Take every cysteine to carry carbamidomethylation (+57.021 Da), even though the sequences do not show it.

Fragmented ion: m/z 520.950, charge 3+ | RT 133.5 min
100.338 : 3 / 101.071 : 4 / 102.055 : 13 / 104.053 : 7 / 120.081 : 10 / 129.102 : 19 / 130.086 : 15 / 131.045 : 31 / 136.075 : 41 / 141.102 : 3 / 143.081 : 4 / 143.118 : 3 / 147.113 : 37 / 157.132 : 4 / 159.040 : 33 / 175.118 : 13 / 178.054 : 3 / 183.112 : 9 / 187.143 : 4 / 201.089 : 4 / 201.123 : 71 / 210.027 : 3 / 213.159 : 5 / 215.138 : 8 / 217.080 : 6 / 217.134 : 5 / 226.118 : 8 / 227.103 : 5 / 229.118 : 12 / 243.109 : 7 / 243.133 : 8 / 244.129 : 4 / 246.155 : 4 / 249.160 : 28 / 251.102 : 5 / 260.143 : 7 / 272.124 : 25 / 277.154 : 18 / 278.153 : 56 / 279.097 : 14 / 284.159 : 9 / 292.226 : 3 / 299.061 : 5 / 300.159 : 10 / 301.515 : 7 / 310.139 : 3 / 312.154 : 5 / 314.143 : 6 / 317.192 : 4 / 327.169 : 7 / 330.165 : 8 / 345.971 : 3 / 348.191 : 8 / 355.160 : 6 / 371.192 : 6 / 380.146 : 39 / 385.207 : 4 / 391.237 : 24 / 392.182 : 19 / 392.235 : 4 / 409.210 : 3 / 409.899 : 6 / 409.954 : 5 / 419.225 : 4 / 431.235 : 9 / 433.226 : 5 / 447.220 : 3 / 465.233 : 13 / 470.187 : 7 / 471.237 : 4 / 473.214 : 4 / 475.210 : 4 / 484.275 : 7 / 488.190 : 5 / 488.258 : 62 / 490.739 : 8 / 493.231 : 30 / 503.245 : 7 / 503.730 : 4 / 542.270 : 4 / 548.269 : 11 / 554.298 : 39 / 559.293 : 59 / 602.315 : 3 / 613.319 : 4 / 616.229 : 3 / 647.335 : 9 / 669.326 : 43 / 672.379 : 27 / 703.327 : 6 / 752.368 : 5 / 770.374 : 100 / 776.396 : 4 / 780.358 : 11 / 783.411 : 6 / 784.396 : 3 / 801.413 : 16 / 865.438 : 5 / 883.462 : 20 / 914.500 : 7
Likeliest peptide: YLAAEVLELAGNAAR [99%]
PTMs: none; Theoretical neutral mass: 1559.8308 Da; Matched intensity: 30%; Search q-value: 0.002; Observed mass: 1559.828 Da; Peptide ends: one end was not made by the enzyme
Peak assignments: 102.055 -> imm(E), 136.075 -> imm(Y), 175.118 -> y1, 243.109 -> internal-AGN, 246.155 -> y2, 249.160 -> a2, 272.124 -> internal-AAE, 277.154 -> b2, 314.143 -> internal-AGNA, 317.192 -> y3, 348.191 -> b3, 371.192 -> internal-AAEV, 385.207 -> internal-LAAE, 419.225 -> b4, 431.235 -> y4, 488.258 -> y5, 542.270 -> y6-NH3, 548.269 -> b5, 559.293 -> y6, 647.335 -> b6, 672.379 -> y7, 783.411 -> y8-H2O, 784.396 -> y8-NH3, 801.413 -> y8, 914.500 -> y9

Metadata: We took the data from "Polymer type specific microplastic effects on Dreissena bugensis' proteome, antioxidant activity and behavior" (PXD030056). Sample origin: Dreissena rostriformis bugensis. Conditions of this sample: material: digestive gland. The digesting enzyme was trypsin. Mass spectrometer used: Q Exactive HF-X.